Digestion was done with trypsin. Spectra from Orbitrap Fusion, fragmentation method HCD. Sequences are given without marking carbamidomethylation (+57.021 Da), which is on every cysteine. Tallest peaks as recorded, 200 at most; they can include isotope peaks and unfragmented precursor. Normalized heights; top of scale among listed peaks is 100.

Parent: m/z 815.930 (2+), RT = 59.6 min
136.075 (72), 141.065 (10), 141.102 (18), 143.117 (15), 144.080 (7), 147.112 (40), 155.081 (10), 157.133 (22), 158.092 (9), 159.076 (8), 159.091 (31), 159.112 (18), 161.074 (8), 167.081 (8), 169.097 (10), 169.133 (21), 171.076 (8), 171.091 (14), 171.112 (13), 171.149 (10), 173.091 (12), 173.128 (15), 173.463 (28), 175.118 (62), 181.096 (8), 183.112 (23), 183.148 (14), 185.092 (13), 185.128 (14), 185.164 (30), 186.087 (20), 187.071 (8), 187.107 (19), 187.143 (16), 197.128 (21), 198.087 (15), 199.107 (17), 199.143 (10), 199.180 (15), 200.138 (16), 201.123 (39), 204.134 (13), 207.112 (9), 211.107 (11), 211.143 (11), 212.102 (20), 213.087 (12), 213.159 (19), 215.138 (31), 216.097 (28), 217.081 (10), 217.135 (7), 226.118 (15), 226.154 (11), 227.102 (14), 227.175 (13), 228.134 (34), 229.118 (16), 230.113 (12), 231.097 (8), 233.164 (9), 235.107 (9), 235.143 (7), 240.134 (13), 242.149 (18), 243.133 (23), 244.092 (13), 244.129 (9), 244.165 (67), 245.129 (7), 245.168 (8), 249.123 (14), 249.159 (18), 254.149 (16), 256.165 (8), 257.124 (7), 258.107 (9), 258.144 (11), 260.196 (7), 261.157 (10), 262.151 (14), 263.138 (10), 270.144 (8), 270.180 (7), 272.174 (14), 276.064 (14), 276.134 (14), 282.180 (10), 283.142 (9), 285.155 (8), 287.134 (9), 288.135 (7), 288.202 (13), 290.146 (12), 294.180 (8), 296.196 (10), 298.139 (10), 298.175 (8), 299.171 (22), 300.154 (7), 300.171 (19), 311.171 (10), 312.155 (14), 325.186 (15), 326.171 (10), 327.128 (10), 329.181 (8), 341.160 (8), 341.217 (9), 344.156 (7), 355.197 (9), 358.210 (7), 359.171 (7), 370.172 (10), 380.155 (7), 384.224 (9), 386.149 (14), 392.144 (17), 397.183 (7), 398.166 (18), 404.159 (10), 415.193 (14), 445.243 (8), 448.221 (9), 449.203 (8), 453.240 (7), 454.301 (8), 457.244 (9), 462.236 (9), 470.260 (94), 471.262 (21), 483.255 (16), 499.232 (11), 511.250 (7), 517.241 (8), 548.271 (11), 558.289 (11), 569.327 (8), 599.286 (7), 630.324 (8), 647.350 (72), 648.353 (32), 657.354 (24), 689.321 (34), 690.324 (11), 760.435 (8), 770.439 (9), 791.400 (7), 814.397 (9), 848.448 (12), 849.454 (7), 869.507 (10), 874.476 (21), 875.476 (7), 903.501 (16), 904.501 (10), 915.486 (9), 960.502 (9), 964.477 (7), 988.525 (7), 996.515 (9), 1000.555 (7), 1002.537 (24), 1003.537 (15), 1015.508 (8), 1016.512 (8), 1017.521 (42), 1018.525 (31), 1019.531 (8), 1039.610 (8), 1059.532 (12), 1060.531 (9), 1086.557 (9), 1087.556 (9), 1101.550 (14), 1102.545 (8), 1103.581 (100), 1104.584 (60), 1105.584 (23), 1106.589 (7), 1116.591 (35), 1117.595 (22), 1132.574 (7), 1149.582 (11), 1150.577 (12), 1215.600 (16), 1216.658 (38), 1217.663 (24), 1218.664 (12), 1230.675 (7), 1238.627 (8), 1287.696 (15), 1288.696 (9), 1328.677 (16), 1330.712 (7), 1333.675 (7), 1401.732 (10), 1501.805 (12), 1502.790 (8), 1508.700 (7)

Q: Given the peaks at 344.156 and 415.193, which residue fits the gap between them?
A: Peak-to-peak difference 71.037; matches alanine (A), residue mass 71.037.

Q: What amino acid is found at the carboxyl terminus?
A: Arginine, R.

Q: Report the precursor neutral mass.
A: Mass (neutral) 1629.845 Da, computed as (m/z − 1.00728) × 2.

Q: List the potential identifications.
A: GTANAITQNIPFIDR, 99%

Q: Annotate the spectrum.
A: 1103.58: y9 | 647.35: y5 | 175.12: y1 | 1104.58: y9 M+1 | 1216.66: y10 | 648.35: y5 M+1 | 1217.66: y10 M+1 | 1002.54: y8 | 1105.58: y9 M+2 | 299.17: int NAI | 874.48: y7 | 212.10: b3-H2O | 398.17: b5-NH3 | 1287.70: y11 | 1003.54: y8 M+1 | 325.19: int NIP | 415.19: b5 | 1218.66: y10 M+2 | 290.15: y2 | 230.11: b3 | 141.07: b2-H2O | 1401.73: y12 | 327.13: b4-NH3 | 1086.56: y9-NH3 | 158.09: y1-NH3 | 287.13: int TAN | 1087.56: y9-NH3 M+1 | 1288.70: y11 M+1 | 630.32: y5-NH3 | 760.44: y6 | 159.08: b2 | 511.25: b6-NH3 | 875.48: y7 M+1 | 257.12: int ANA | 397.18: b5-H2O | 358.21: int IPF | 1106.59: y9 M+3 | 344.16: b4

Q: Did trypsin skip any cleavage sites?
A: The peptide contains none.

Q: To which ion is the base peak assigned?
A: The annotation at m/z 1103.581 is y9, which stands for the last 9 residues (TQNIPFIDR), charge 1+.